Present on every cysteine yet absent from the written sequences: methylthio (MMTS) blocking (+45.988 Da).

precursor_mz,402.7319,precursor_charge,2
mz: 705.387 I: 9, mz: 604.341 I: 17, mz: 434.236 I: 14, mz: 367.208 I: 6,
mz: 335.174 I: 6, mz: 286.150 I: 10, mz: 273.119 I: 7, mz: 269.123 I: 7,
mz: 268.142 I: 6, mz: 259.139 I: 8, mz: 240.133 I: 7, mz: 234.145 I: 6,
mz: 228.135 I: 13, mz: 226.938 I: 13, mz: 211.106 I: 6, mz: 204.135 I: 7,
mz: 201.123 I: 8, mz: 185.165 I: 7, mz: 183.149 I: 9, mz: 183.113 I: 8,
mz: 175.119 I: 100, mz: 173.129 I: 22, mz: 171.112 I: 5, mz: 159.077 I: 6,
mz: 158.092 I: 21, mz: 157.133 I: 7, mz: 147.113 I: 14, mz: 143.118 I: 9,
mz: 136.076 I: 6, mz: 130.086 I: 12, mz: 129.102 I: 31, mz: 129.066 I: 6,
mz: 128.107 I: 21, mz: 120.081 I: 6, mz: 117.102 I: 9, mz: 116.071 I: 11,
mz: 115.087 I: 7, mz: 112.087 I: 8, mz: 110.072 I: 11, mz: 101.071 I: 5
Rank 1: VTGLGTTR (very high)
Modified residues: none
Chemical formula: C33H61N11O12
Calculated monoisotopic mass: 803.4501 Da
Explained intensity: 52%
Backbone bonds with an ion: 4 of 7
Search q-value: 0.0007
Protein's organism: Homo sapiens
Stretches of unproven order: G3-L4, G5-T7
Annotated peaks:
m/z 175.119: y1
m/z 173.129: a2
m/z 158.092: y1-17
m/z 604.341: y6
m/z 434.236: y4
m/z 228.135: int. GLG
m/z 143.118: int. GL-28
m/z 705.387: y7
m/z 112.087: immonium R-17
m/z 201.123: b2
m/z 259.139: y2-17
m/z 183.113: b2-18
m/z 240.133: b3-18
m/z 159.077: int. TG
m/z 171.112: int. GL

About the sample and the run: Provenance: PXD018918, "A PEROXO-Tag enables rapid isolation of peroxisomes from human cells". In terms of species, the sample is from Homo sapiens. Sample details: strain: HEK293T; material: whole-cell lysate; extract: none (whole-cell digest); pool: Control-PEROXO and HA-PEROXO cells combined, high pH fractionated. Proteins were digested with trypsin. The peptides were measured on Q Exactive HF-X.